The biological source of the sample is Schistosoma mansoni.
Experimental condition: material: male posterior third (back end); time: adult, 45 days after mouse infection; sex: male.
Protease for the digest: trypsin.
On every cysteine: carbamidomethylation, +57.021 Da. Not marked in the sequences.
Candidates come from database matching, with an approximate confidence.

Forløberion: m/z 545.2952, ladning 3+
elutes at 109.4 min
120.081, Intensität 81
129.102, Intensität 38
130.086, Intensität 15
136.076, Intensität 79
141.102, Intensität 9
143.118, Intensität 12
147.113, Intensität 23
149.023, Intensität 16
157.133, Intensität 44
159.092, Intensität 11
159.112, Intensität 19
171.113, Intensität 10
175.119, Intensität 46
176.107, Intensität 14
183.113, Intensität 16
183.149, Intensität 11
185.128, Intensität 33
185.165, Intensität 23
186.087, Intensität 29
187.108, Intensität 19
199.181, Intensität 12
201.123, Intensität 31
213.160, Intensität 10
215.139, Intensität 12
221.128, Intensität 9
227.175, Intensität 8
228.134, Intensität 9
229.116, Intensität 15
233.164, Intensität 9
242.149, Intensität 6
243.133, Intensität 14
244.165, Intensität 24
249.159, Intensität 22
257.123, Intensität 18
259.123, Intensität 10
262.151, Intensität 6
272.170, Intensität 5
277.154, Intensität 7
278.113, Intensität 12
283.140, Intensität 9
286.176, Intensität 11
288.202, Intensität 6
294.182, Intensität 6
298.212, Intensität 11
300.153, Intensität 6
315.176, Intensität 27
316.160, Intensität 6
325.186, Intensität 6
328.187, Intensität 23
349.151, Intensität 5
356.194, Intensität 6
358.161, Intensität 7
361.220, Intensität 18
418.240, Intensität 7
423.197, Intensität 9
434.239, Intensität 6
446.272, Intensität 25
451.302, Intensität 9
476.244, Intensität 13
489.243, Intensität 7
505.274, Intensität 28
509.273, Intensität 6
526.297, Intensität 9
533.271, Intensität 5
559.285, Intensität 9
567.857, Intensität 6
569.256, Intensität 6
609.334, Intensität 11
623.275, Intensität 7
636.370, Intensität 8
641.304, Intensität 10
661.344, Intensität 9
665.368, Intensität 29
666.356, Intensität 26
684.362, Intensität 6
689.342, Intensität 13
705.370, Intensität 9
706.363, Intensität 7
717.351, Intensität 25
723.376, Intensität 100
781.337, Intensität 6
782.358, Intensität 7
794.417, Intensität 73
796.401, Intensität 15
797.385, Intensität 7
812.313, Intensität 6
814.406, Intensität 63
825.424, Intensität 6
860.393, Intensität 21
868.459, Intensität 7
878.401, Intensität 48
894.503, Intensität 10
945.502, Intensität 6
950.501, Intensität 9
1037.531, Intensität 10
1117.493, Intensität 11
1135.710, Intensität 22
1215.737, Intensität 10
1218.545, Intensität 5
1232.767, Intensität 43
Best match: NAAVGLASGVAGGYLASR
Reliability: high, 99%
Mods: none
Elemental formula: C70H116N22O23
Calculated mass: 1632.8584 Da
Precursor mass error: +3.3 ppm
Bond coverage: 13 of 17
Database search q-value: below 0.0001
Protein: PH domain-containing protein (G4VMK5)
Position in protein: 240-257
Taxon: Schistosoma mansoni
Precursor neutral mass: 1632.864 Da
Order not fixed by the main ion series: N1-A2, G5-L6, G9-V10, L15-A16
Matched peaks: immonium Y 136.076 | y1 175.119 | b2 186.087 | internal AVG 228.134 | internal AAV 242.149 | b3 257.123 | y2 262.151 | internal GGY 278.113 | y3-H2O 315.176 | y3-NH3 316.160 | internal AGGY 349.151 | b4 356.194 | y4 446.272 | b6-NH3 509.273 | b6 526.297 | y5 609.334 | y6 666.356 | b8 684.362 | y7-H2O 705.370 | y7 723.376 | y8 794.417 | y10 950.501 | y11 1037.531
Likely co-fragmented peptide: AILVDLEPGTM(ox)DSVR (3+), giving b2 185.128 | b3 298.212 | y3 361.220 | y4 476.244 | y8 878.401